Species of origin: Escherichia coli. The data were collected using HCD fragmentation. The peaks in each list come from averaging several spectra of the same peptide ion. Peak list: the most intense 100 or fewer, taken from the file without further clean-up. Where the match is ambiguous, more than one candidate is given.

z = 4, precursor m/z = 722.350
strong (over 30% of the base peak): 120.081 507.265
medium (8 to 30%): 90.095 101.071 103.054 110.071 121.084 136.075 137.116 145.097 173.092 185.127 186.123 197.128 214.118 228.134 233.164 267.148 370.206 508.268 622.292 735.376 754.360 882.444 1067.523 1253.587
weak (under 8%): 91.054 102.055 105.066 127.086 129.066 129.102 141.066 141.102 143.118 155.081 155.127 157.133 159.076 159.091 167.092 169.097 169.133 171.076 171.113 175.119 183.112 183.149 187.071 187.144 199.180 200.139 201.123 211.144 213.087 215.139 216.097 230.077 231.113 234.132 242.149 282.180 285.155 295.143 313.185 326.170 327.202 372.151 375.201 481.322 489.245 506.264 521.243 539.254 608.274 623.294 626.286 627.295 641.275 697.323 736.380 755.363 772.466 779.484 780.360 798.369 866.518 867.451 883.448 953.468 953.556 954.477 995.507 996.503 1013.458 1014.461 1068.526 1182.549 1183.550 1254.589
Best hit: TADK[Label:13C(6)15N(2)]DSATSQFFINVADNAFLDHGQR[Label:13C(6)15N(4)]
Confidence: very strong
PTMs: a heavy SILAC label on K4 and a heavy SILAC label on R26; Chemical formula: C112[13C]12H186N30[15N]6O43; Order taken from the database: T1-A2, D3-D5, S9-Q10, F11-V15, N18-A19
Identified fragments: {"101.071": "imm(Q)", "110.071": "imm(H)", "120.081": "imm(F)", "121.084": "imm(F) isotope", "141.066": "internal SA-H2O", "143.118": "internal VA-CO", "145.097": "a2", "155.081": "b2-H2O", "159.076": "internal SA", "171.113": "internal VA", "173.092": "b2", "185.127": "y1", "186.123": "internal NV-CO", "187.071": "internal AD", "200.139": "internal IN-CO", "214.118": "internal NV", "216.097": "internal SQ", "228.134": "internal IN", "230.077": "internal DN", "267.148": "internal FF-CO", "285.155": "internal NVA", "295.143": "internal FF", "313.185": "y2", "327.202": "internal INV", "370.206": "y3", "372.151": "internal ADNA", "375.201": "internal FIN", "507.265": "y4", "508.268": "y4 isotope", "521.243": "b5-H2O", "539.254": "b5", "608.274": "b6-H2O", "622.292": "y5", "623.294": "y5 isotope", "626.286": "b6", "627.295": "y11++", "697.323": "b7", "735.376": "y6", "736.380": "y6 isotope", "780.360": "b8-H2O", "798.369": "b8", "882.444": "y7", "883.448": "y7 isotope", "1013.458": "b10", "1014.461": "b10 isotope", "1067.523": "y9", "1068.526": "y9 isotope", "1182.549": "y10", "1183.550": "y10 isotope", "1253.587": "y11", "1254.589": "y11 isotope"}